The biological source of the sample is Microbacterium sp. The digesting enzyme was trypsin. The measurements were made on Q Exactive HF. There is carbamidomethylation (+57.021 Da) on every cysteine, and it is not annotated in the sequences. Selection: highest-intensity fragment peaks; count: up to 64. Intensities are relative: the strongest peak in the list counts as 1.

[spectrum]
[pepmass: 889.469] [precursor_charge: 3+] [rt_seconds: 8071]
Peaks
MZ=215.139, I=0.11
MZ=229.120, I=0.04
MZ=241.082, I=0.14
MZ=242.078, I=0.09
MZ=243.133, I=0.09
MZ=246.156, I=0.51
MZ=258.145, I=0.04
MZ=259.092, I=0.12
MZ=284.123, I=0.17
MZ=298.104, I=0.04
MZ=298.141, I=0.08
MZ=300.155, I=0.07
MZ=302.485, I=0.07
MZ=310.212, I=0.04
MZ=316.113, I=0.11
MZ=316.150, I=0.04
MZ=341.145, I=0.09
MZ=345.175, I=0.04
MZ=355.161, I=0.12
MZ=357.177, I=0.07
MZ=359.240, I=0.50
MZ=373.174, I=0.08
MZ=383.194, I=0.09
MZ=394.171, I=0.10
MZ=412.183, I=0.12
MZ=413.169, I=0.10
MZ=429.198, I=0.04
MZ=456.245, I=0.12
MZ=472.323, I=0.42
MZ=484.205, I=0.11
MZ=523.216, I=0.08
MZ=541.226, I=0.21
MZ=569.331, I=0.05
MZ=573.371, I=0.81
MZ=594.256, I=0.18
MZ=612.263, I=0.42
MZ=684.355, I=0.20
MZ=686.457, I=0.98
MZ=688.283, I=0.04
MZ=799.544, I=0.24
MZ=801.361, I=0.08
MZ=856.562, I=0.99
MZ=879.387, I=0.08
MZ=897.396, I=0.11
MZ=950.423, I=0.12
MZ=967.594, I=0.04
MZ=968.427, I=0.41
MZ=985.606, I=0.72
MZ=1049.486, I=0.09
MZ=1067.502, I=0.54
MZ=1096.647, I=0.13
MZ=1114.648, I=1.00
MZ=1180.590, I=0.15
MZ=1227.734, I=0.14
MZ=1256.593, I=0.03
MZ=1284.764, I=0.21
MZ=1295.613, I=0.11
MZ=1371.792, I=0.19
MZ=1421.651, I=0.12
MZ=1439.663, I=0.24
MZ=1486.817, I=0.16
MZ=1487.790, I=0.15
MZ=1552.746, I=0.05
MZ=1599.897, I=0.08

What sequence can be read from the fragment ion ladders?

The 3+ precursor ion, m/z 889.469, has neutral mass 2665.385 Da.

y ladder from the C-terminus, baseline water + proton = 19.018:
y2 246.156: +227.138 = maybe A + R, or L/I + N, or Q + V; order not shown
y3 359.240: +113.084 = L/I
y4 472.323: +113.083 = L/I
y5 573.371: +101.048 = T
y6 686.457: +113.086 = L/I
y7 799.544: +113.087 = L/I
y8 856.562: +57.018 = G
y9 985.606: +129.044 = E
y10 1114.648: +129.042 = E
y11 1227.734: +113.086 = L/I
y12 1284.764: +57.030 = G
y13 1371.792: +87.028 = S
y14 1486.817: +115.025 = D
y15 1599.897: +113.080 = L/I
Intact peptide (MH+) less the final y ion: 1066.50 = a stretch of undetermined residues

In the b series, reading runs from the N-terminus and begins at a proton (1.007):
b ion 412.183: +411.176 = a stretch of undetermined residues
b ion 541.226: +129.043 = E
b ion 612.263: +71.037 = A
b ion 897.396: +285.133 = maybe E + R, or V + W; order not shown
b ion 968.427: +71.031 = A
b ion 1067.502: +99.075 = V
b ion 1180.590: +113.088 = L/I
b ion 1295.613: +115.023 = D
b ion 1439.663: +144.050 = maybe G + S; order not shown
b ion 1552.746: +113.083 = L/I

So far the sequence reads [gap 411.176]EA[gap 285.133]AVLDSGLEEGLLTLL[gap 227.138], with masses in place of the unread parts. Read L as L or I.

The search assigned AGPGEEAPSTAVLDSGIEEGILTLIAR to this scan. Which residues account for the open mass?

The gap of 411.176 is AGPGE, calculated 411.175.
The gap of 285.133 is PST, calculated 285.132.
The gap of 227.138 is AR, calculated 227.138.
Calculated mass 2665.381 Da; observed 2665.385 Da.

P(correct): 99%
Fragment matches:
| m/z | ion |
|---|---|
| 215.14 | LT internal |
| 229.12 | LD internal |
| 241.08 | EE-H2O internal |
| 243.13 | IE internal |
| 246.16 | y2 |
| 258.15 | SGI internal |
| 259.09 | EE internal |
| 284.12 | PGE internal |
| 298.10 | GEE-H2O internal |
| 298.14 | EAP internal |
| 300.16 | GIE internal |
| 316.11 | GEE internal |
| 316.15 | LDS internal |
| 341.15 | GPGE internal |
| 357.18 | APST internal |
| 359.24 | y3 |
| 373.17 | LDSG internal |
| 394.17 | b5-H2O |
| 412.18 | b5 |
| 413.17 | PGEE internal |
| 429.20 | GIEE internal |
| 456.25 | PSTAV internal |
| 472.32 | y4 |
| 484.21 | PGEEA internal |
| 523.22 | b6-H2O |
| 541.23 | b6 |
| 569.33 | PSTAVL internal |
| 573.37 | y5 |
| 594.26 | b7-H2O |
| 612.26 | b7 |
| 686.46 | y6 |
| 799.54 | y7 |
| 856.56 | y8 |
| 879.39 | b10-H2O |
| 897.40 | b10 |
| 950.42 | b11-H2O |
| 967.59 | y9-H2O |
| 968.43 | b11 |
| 985.61 | y9 |
| 1049.49 | b12-H2O |
| 1067.50 | b12 |
| 1096.65 | y10-H2O |
| 1114.65 | y10 |
| 1180.59 | b13 |
| 1227.73 | y11 |
| 1284.76 | y12 |
| 1295.61 | b14 |
| 1371.79 | y13 |
| 1421.65 | b16-H2O |
| 1439.66 | b16 |
| 1486.82 | y14 |
| 1552.75 | b17 |
| 1599.90 | y15 |